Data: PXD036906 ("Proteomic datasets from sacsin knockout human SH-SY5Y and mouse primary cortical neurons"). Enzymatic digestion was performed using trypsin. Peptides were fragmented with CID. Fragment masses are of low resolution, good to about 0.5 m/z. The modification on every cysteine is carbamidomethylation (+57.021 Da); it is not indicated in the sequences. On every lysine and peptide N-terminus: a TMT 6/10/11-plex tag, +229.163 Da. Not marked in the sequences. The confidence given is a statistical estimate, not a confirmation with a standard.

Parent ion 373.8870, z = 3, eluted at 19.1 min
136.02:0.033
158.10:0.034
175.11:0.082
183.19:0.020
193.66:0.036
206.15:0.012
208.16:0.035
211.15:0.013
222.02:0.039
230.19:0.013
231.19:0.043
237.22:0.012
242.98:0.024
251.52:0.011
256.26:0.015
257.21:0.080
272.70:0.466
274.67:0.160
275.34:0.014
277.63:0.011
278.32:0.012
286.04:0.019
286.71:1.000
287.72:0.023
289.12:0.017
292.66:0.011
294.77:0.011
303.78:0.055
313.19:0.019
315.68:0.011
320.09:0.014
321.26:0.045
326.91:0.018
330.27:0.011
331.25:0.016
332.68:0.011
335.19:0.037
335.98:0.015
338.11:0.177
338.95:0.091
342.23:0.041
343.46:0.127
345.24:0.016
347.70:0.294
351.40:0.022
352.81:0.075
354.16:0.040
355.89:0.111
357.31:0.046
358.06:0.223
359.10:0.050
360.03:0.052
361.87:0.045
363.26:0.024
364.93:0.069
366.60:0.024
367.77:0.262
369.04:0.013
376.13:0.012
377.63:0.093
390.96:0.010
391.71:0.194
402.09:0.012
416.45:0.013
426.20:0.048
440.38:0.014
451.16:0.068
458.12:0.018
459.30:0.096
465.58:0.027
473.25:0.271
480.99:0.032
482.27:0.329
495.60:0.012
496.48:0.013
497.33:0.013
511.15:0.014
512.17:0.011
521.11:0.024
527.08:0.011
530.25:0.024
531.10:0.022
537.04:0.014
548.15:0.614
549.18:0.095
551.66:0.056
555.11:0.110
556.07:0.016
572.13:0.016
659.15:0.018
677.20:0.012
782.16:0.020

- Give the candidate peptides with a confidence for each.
  1. RGEPIYR, 99%

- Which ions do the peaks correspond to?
  175.11 (y1), 338.11 (y2), 451.16 (y3), 548.15 (y4), 274.67 (y4(2+)), 367.77 (y6(2+)), 286.71 (b3(2+)), 335.19 (b4(2+)), 391.71 (b5(2+)), 473.25 (b6(2+)), 426.20 (b2-NH3), 555.11 (b3-NH3), 358.06 (a1), 136.02 (immonium Y), 549.18 (y4 isotope), 556.07 (b3-NH3 isotope)

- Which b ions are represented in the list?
  b3, b4, b5 and b6.

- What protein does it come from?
  Protocadherin Fat 3 (Fat3, Q8BNA6), residues 1270 to 1276.